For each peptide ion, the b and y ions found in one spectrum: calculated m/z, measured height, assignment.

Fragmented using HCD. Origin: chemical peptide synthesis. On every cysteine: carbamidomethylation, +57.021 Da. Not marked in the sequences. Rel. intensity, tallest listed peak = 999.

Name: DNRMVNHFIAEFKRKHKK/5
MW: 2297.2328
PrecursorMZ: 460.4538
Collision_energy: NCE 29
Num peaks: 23
147.1128 999 y1
193.5928 52 b3++
275.2078 132 y2
324.5469 825 y7+++
386.1783 339 b3
412.7825 75 y6++
428.9348 135 y10+++
434.1982 386 b7++
477.9576 79 y11+++
486.3167 340 y7++
507.7323 426 b8++
517.2188 212 b4
523.6439 397 y12+++
550.8380 262 y8++
561.6583 112 y13+++
564.2744 293 b9++
586.3566 953 y9++
594.6810 110 y14+++
599.7929 247 b10++
642.8986 235 y10++
664.3142 156 b11++
716.4328 97 y11++
730.3301 232 b6

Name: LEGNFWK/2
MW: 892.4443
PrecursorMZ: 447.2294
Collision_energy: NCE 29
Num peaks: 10
147.1128 96 y1
243.1339 256 b2
300.1554 8 b3
333.1921 370 y2
414.1983 7 b4
480.2605 124 y3
561.2667 6 b5
594.3035 39 y4
651.3250 999 y5
780.3675 768 y6

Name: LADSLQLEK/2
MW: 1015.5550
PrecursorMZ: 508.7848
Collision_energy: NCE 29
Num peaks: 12
147.1128 173 y1
185.1284 524 b2
300.1554 105 b3
387.1874 39 b4
389.2395 87 y3
452.2427 72 y8++
500.2715 153 b5
517.2980 129 y4
630.3821 48 y5
717.4141 207 y6
832.4411 999 y7
903.4782 508 y8

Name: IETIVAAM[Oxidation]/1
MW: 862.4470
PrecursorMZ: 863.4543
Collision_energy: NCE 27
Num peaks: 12
166.0532 478 y1
237.0903 584 y2
243.1339 237 b2
308.1275 640 y3
344.1816 999 b3
407.1959 917 y4
457.2657 715 b4
520.2800 137 y5
556.3341 507 b5
621.3276 94 y6
627.3712 352 b6
698.4083 177 b7

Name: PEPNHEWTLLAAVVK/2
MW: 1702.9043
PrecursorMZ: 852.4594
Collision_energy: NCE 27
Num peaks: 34
147.1128 47 y1
227.1026 66 b2
246.1812 97 y2
324.1554 4 b3
345.2496 37 y3
416.2867 34 y4
438.1983 19 b4
487.3239 41 y5
552.7591 14 b9++
575.2573 35 b5
600.4079 26 y6
609.3011 53 b10++
633.8639 73 y11++
644.8196 112 b11++
680.3383 168 b12++
690.8853 16 y12++
704.2998 56 b6
713.4920 7 y7
729.8724 61 b13++
739.4117 999 y13++
779.4066 20 b14++
803.9330 32 y14++
814.5397 43 y8
890.3792 25 b7
1000.6190 88 y9
1104.5109 22 b9
1129.6616 67 y10
1217.5950 16 b10
1266.7205 31 y11
1288.6321 26 b11
1359.6692 33 b12
1458.7375 30 b13
1477.8162 40 y13
1557.8060 6 b14

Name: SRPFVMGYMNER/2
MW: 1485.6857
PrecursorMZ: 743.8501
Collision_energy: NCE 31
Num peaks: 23
175.1190 430 y1
244.1404 578 b2
304.1616 25 y2
388.1996 20 b7++
418.2045 44 y3
469.7313 24 b8++
488.2616 39 b4
535.2515 22 b9++
549.2449 44 y4
587.3300 58 b5
622.2836 181 y10++
700.3341 46 y11++
718.3705 88 b6
769.3298 200 y6
775.3920 64 b7
900.3702 261 y7
938.4553 119 b8
999.4387 184 y8
1069.4957 105 b9
1146.5071 71 y9
1183.5387 85 b10
1243.5598 999 y10
1312.5813 205 b11

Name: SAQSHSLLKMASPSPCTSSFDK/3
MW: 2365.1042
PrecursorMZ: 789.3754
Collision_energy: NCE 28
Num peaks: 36
147.1128 151 y1
159.0764 65 b2
262.1397 97 y2
287.1350 73 b3
374.1670 44 b4
471.2053 348 y8++
496.2402 81 y4
511.2259 88 b5
542.2844 240 b10++
563.2477 338 y10++
577.8030 239 b11++
583.2722 63 y5
598.2579 137 b6
606.7637 146 y11++
621.3190 231 b12++
684.3199 109 y6
711.3420 203 b7
713.3614 127 b14++
771.8500 100 y14++
824.4261 556 b8
841.9031 52 b16++
844.3505 64 y7
928.4501 141 y17++
941.4033 713 y8
952.5211 95 b9
996.9795 140 y18++
1028.4353 271 y9
1040.4955 178 y19++
1083.5615 64 b10
1110.5066 85 b21++
1125.4882 999 y10
1154.5986 123 b11
1212.5201 299 y11
1241.6307 162 b12
1283.5573 232 y12
1414.5978 85 y13

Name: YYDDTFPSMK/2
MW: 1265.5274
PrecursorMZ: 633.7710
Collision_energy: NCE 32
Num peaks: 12
147.1128 61 y1
278.1533 83 y2
327.1339 98 b2
365.1853 85 y3
442.1609 45 b3
462.2381 999 y4
609.3065 163 y5
658.2355 9 b5
710.3542 181 y6
825.3811 173 y7
940.4081 710 y8
1103.4714 182 y9

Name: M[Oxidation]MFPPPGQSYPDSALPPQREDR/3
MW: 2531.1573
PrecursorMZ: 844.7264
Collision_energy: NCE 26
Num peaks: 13
175.1190 72 y1
279.0832 311 b2
426.1516 268 b3
449.2305 25 y7++
584.8071 47 y10++
690.8469 43 y12++
703.3482 931 y5
908.4346 31 y16++
956.9610 157 y17++
1005.4874 352 y18++
1054.0138 999 y19++
1127.5480 327 y20++
1168.6069 36 y10

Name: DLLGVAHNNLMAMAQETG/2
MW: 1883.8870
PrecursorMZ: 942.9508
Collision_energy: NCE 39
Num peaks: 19
177.0870 664 y2
229.1183 721 b2
306.1296 115 y3
399.2238 450 b4
434.1881 52 y4
467.7407 348 b9++
498.2922 242 b5
524.2827 380 b10++
569.3293 191 b6
589.8030 74 b11++
625.3215 68 b12++
706.3882 683 b7
820.4312 428 b8
934.4741 958 b9
1047.5582 999 b10
1178.5986 416 b11
1249.6357 494 b12
1380.6763 66 b13
1451.7134 23 b14

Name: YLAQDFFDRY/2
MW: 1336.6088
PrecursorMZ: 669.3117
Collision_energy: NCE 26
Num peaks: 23
182.0812 17 y1
277.1547 999 b2
338.1823 114 y2
348.1918 228 b3
374.1767 4 y5++
431.6901 2 y6++
453.2092 98 y3
476.2504 61 b4
495.7194 60 y7++
531.2380 115 y8++
578.7747 37 b9++
587.7800 53 y9++
591.2773 45 b5
600.2776 159 y4
738.3457 9 b6
747.3461 178 y5
862.3730 316 y6
885.4141 4 b7
990.4316 248 y7
1000.4411 5 b8
1061.4686 774 y8
1156.5422 5 b9
1174.5527 60 y9

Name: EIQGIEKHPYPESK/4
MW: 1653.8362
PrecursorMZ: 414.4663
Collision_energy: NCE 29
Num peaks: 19
147.1128 204 y1
230.6237 93 y4++
234.1448 651 y2
243.1339 15 b2
329.1749 97 y8+++
360.6818 539 y6++
363.1874 57 y3
399.7214 119 b7++
409.8838 19 y10+++
428.8909 181 y11+++
429.2112 166 y7++
460.2402 999 y4
468.2509 20 b8++
493.2587 55 y8++
557.7800 150 y9++
623.3035 135 y5
642.8328 23 y11++
720.3563 270 y6
857.4152 26 y7

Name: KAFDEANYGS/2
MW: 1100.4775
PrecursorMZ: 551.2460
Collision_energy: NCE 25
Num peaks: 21
106.0499 204 y1
163.0713 654 y2
200.1394 43 b2
296.1423 3 b5++
326.1347 254 y3
331.6609 39 b6++
347.2078 79 b3
388.6823 144 b7++
440.1776 41 y4
462.2347 98 b4
470.2140 227 b8++
498.7247 160 b9++
511.2147 39 y5
591.2773 121 b5
640.2573 8 y6
662.3144 177 b6
755.2842 7 y7
776.3574 999 b7
902.3527 7 y8
939.4207 502 b8
996.4421 172 b9

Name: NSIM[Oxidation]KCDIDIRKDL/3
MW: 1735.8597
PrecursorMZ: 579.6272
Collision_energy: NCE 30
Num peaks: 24
132.1019 211 y1
202.0822 368 b2
247.1288 65 y2
315.1663 171 b3
322.7081 897 y5++
380.2216 173 y6++
433.1808 70 b7++
436.7636 648 y7++
462.2017 76 b4
494.2771 66 y8++
531.3250 229 y4
574.2924 999 y9++
638.3399 362 y10++
644.4090 346 y5
711.8576 965 y11++
745.8763 61 b12++
759.4359 571 y6
768.3997 613 y12++
811.9156 324 y13++
865.3542 252 b7
872.5200 207 y7
987.5469 175 y8
1093.4652 90 b9
1147.5776 100 y9